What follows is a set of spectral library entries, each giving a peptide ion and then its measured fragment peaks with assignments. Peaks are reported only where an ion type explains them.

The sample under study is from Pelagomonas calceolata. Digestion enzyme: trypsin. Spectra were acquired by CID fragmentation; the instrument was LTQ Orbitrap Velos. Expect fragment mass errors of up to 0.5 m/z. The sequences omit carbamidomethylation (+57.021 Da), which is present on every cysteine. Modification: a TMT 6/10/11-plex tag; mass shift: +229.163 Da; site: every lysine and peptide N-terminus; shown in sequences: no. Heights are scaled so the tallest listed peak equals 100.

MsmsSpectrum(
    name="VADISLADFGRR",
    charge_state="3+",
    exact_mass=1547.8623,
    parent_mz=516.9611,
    mzs=[175.03,268.14,301.23,329.23,361.40,371.17,372.16,388.24,400.25,401.24,417.86,461.29,535.32,536.30,628.37,629.38,632.32,633.36,650.33,651.41,688.26,697.29,704.32,705.35,715.42,716.40,721.38,828.52,1014.55,1015.57],
    intensities=[14,83,7,12,8,11,4,5,15,4,11,6,11,4,14,5,3,14,6,3,32,100,14,5,22,10,5,5,23,12],
    annotation=["y1","y4^2","a1","b1","y6^2","y3-NH3","y3-NH3 M+1","y3","b2","b2 M+1","y7^2","y8^2","y4","y4 M+1","b4","b4 M+1","y5-H2O","y5-NH3","y5","y5 M+1","b11^2","b5-H2O","y6-NH3","y6-NH3 M+1","b5","b5 M+1","y6","b6","b8","b8 M+1"]
)
Certainty: 0.99

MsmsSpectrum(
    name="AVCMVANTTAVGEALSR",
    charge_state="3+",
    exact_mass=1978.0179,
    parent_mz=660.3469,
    mzs=[262.15,375.25,395.81,446.35,539.02,560.36,575.38,576.41,580.57,589.54,614.47,616.11,632.41,633.40,674.73,691.39,692.34,703.15,731.48,732.46,767.44,790.51,791.48,802.71,859.92,861.52,862.47,903.55,904.51,975.60,976.59,1100.60,1172.69],
    intensities=[12,8,10,9,44,6,13,3,53,4,3,100,61,17,21,13,2,12,31,8,4,14,4,39,49,12,3,19,5,7,4,3,2],
    annotation=["y2","y3","b5^2","y4","b8^2","b3","y5","y5 M+1","b9-H2O^2","b9^2","y6-H2O","b10-H2O^2","y6","y6 M+1","b11^2","b4","b4 M+1","b12^2","y7","y7 M+1","b13^2","b5","b5 M+1","b14^2 or y8","b15^2","b6","b6 M+1","y9","y9 M+1","b7","b7 M+1","y11-H2O","y12-NH3"]
)
Certainty: 0.99

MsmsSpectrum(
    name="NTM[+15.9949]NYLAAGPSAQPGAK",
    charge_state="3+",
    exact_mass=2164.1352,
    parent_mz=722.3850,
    mzs=[376.37,447.48,491.85,492.89,504.41,512.32,521.61,527.42,557.09,562.98,591.44,601.50,602.49,674.66,683.47,729.53,783.17,869.52,982.58,983.61,984.68,985.73,1041.72,1053.66,1054.66,1124.69,1125.66,1181.75,1182.88],
    intensities=[5,4,8,19,7,11,12,14,5,13,21,100,23,11,2,2,19,4,11,4,9,3,3,20,7,27,13,18,10],
    annotation=["y1","y2","b6^2","y8^2","y3","y9-H2O^2","y9^2","b7^2","y10^2","b8^2","b9^2","y4","y4 M+1","b11-H2O^2","b11^2","y5","b13^2","b5","b6","b6 M+1","y8","y8 M+1","y9","b7","b7 M+1","b8","b8 M+1","b9","b9 M+1"]
)
Certainty: 0.99

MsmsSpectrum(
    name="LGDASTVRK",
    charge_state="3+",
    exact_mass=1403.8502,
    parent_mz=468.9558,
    mzs=[315.29,343.28,376.32,377.29,400.30,437.08,445.83,515.36,532.05,586.38,587.36,614.54,673.39,732.46,774.44],
    intensities=[3,4,20,3,3,30,77,100,13,8,3,9,5,2,4],
    annotation=["a1","b1","y1","y1 M+1","b2","y6-H2O^2 or b7^2","y6^2","b3 or b8^2","y8^2","b4","b4 M+1","y3-NH3","b5","y4","b6"]
)
Certainty: 0.99